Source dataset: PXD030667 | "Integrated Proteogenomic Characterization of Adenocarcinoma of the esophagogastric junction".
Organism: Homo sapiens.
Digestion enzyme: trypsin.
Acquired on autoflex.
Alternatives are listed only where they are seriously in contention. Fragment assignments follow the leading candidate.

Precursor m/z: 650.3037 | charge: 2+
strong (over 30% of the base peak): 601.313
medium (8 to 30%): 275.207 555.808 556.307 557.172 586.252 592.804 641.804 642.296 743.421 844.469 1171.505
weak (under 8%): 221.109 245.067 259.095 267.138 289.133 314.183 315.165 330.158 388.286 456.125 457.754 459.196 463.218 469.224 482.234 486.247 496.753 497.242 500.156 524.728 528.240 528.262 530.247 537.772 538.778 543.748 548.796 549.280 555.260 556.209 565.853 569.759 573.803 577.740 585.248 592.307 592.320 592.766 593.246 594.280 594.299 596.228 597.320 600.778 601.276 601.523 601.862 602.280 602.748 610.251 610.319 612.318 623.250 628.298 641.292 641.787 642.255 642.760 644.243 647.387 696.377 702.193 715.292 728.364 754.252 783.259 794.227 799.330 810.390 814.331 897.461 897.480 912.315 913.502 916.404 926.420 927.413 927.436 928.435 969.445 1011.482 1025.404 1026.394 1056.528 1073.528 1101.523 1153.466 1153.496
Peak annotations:
y(2) +KK 275.207
y(3) +I 388.286
y(6) +PEE 743.421
y(7) +T 844.469
y(8) +S(ph) 1011.482
y(9) +C(cam) 1171.505
y(9)^2 586.252
b(2) +KC(cam) 289.133
b(3) +S(ph) 456.125
b(4) +T 557.172
b(6) +PE 783.259
b(7) +E 912.315
b(8) +I 1025.404
b(9) +K 1153.496
y(8)-98 913.502
y(8)-18^2 497.242
y(9)-98 1073.528
y(9)-17^2 577.740
b(4)-98 459.196
b(7)-98 814.331
b(8)-98 927.413
b(9)-98^2 528.262
p-98^2 601.313
p-18^2 641.292
p-17^2 641.787
int(PEEI) 469.224
int(PEEIK) 597.320
ID: KC(cam)S(ph)TPEEIKK [0.98]
Modifications: carbamidomethylation on C2 and phosphorylation on S3
Calculated mass: 1298.5942 Da
Precursor mass error: -1.0 ppm
Backbone bonds with an ion: 8 of 9
Protein's organism: Homo sapiens
Observed mass: 1298.593 Da